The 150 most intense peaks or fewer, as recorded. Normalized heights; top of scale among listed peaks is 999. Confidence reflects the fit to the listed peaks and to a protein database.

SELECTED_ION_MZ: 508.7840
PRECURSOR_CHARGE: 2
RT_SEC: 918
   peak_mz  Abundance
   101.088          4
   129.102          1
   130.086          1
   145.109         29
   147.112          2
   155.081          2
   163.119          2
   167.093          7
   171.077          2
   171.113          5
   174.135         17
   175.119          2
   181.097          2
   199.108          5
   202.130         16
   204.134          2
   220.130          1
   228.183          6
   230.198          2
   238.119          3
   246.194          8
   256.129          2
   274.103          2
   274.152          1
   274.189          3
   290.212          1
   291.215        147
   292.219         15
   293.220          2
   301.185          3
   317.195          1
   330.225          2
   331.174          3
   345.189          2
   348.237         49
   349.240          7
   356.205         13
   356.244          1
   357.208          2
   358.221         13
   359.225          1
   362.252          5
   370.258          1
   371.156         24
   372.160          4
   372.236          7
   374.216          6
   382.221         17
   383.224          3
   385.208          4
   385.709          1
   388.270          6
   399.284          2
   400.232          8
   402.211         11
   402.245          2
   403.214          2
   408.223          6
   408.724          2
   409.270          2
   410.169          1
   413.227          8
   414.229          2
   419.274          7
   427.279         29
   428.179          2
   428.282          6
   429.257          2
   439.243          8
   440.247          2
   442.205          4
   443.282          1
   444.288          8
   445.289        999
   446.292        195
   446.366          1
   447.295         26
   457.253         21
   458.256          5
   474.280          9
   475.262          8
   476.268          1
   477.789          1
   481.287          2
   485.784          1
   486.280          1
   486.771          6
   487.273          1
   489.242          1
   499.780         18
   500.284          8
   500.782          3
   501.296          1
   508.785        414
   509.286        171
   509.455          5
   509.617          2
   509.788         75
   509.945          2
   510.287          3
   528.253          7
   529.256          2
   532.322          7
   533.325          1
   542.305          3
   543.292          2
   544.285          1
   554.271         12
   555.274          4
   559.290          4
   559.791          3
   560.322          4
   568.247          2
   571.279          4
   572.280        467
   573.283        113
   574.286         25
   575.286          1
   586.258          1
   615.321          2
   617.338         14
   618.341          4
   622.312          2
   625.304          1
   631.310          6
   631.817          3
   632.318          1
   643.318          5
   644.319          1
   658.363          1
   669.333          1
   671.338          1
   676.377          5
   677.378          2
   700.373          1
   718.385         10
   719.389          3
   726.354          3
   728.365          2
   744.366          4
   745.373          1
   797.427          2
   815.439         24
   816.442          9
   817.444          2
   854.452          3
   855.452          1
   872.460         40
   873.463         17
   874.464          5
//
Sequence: [iTRAQ4plex]-GPTGDPGK[iTRAQ4plex], 99%
Formula: C38[13C]6H73N11[15N]2O14; Theoretical neutral mass: 1015.5542 Da; Bond coverage: 7 of 7; Neutral mass: 1015.553 Da; Residues whose order the peaks leave open: none
Marked peaks: [(445.289, "y3"), (572.280, "b5"), (508.785, "prec++"), (446.292, "y3 13C"), (509.286, "prec++ 13C"), (291.215, "y1"), (573.283, "b5 13C"), (509.788, "prec++ 13C2"), (348.237, "y2"), (145.109, "intact tag"), (427.279, "y3-H2O"), (447.295, "y3 13C2"), (574.286, "b5 13C2"), (815.439, "y7"), (371.156, "internal PTGD"), (457.253, "b4"), (499.780, "prec-H2O++"), (382.221, "b3-H2O"), (174.135, "a1"), (202.130, "b1"), (292.219, "y1 13C"), (617.338, "y5"), (554.271, "b5-H2O"), (718.385, "y6"), (816.442, "y7 13C"), (500.284, "prec-H2O++ 13C"), (439.243, "b4-H2O"), (400.232, "b3"), (349.240, "y2 13C"), (372.236, "a3"), (428.282, "y3-H2O 13C"), (408.223, "y7++"), (199.108, "internal PT"), (171.113, "internal PT-CO"), (458.256, "b4 13C"), (372.160, "internal PTGD 13C"), (618.341, "y5 13C"), (560.322, "y4"), (555.274, "b5-H2O 13C"), (726.354, "b7"), (383.224, "b3-H2O 13C"), (510.287, "prec++ 13C3"), (274.189, "y1-NH3"), (542.305, "y4-H2O"), (500.782, "prec-H2O++ 13C2"), (238.119, "internal PTG-H2O"), (719.389, "y6 13C"), (330.225, "y2-H2O"), (256.129, "internal PTG"), (817.444, "y7 13C2"), (440.247, "b4-H2O 13C"), (429.257, "a4"), (797.427, "y7-H2O"), (274.103, "internal TGD"), (408.724, "y7++ 13C"), (181.097, "internal PT-H2O"), (543.292, "y4-NH3"), (155.081, "internal PG"), (293.220, "y1 13C2"), (669.333, "b6"), (700.373, "y6-H2O"), (544.285, "a5"), (575.286, "b5 13C3")]

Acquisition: Sample source (organism): Homo sapiens. Recorded for this sample: material: brain vessel tissue; groups in itraq mix: control and three intracranial aneurysm subgroups (pooled). Protease: trypsin. Precursors were fragmented using HCD; instrument: LTQ Orbitrap.